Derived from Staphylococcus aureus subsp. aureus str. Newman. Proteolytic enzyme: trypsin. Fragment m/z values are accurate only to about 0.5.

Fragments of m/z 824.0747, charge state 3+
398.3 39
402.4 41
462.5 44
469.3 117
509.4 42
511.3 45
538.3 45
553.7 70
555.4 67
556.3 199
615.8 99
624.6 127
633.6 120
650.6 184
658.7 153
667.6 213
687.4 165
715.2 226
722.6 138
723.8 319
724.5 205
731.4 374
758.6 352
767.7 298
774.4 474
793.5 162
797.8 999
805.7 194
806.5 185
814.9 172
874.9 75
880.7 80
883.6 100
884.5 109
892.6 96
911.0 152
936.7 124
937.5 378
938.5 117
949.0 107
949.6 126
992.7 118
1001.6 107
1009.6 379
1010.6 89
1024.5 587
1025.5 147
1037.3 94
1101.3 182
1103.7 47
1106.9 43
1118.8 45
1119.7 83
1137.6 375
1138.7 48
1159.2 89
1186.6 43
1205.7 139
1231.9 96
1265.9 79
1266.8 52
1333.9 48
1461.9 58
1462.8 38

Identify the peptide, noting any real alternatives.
{"K(+8.01)NTQGIETEPVQLSYSMSAQDK(+8.01)": "99%"}

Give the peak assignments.
| m/z | ion |
|---|---|
| 398.3 | y3 |
| 469.3 | y4 |
| 556.3 | y5 |
| 687.4 | y6 |
| 774.4 | y7 |
| 937.5 | y8 |
| 1024.5 | y9 |
| 1137.6 | y10 |
| 633.6 | y11++ |
| 1461.9 | y13 |
| 731.4 | y13++ |
| 911.0 | y16++ |
| 880.7 | b8 |
| 1009.6 | b9 |
| 1205.7 | b11 |
| 1333.9 | b12 |
| 667.6 | b12++ |
| 723.8 | b13++ |
| 767.7 | b14++ |
| 892.6 | b16++ |
| 1001.6 | b18++ |
| 1037.3 | b19++ |
| 1101.3 | b20++ |
| 538.3 | y5-H2O |
| 624.6 | y11-H2O++ |
| 722.6 | y13-H2O++ |
| 715.2 | b13-H2O++ |
| 758.6 | b14-H2O++ |
| 883.6 | b16-H2O++ |
| 992.7 | b18-H2O++ |
| 509.4 | a5 |
| 938.5 | y8 M+1 |
| 1010.6 | b9 M+1 |
| 1025.5 | y9 M+1 |
| 1138.7 | y10 M+1 |
| 1462.8 | y13 M+1 |